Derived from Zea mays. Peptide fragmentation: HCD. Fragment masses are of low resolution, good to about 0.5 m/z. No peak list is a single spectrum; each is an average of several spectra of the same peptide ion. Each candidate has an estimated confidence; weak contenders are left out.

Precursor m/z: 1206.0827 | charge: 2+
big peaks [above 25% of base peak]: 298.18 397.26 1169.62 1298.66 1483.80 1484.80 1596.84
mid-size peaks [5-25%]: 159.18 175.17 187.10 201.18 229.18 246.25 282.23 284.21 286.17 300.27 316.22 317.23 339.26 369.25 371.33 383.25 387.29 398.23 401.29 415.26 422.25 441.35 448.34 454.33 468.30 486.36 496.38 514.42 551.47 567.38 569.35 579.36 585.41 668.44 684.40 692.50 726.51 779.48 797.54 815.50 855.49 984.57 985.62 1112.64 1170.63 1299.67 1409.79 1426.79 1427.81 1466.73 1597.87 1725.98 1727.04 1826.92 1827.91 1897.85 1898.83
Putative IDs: {"DLSVVATEIGQEGQEYLMMAAR": "confident"}
Modifications: none
Share of listed intensity explained: 83%
Cleavages seen: 20 of 21
Stretches of unproven order: D1-L2
Peak assignments: 175.17 -> y1, 201.18 -> a2, 229.18 -> b2, 246.25 -> y2, 298.18 -> b3-H2O, 300.27 -> y3-NH3, 316.22 -> b3, 317.23 -> y3, 387.29 -> a4, 397.26 -> b4-H2O, 415.26 -> b4, 448.34 -> y4, 486.36 -> a5, 496.38 -> b5-H2O, 514.42 -> b5, 567.38 -> b6-H2O, 579.36 -> y5, 585.41 -> b6, 668.44 -> b7-H2O, 692.50 -> y6, 797.54 -> b8-H2O, 815.50 -> b8, 855.49 -> y7, 984.57 -> y8, 985.62 -> b10, 1112.64 -> y9, 1169.62 -> y10, 1170.63 -> y10 13C, 1298.66 -> y11, 1409.79 -> b14-H2O, 1426.79 -> y12, 1427.81 -> b14, 1466.73 -> y13-NH3, 1483.80 -> y13, 1484.80 -> y13 13C, 1596.84 -> y14, 1597.87 -> y14 13C, 1725.98 -> y15, 1727.04 -> y15 13C, 1826.92 -> y16, 1827.91 -> y16 13C, 1897.85 -> y17, 1898.83 -> y17 13C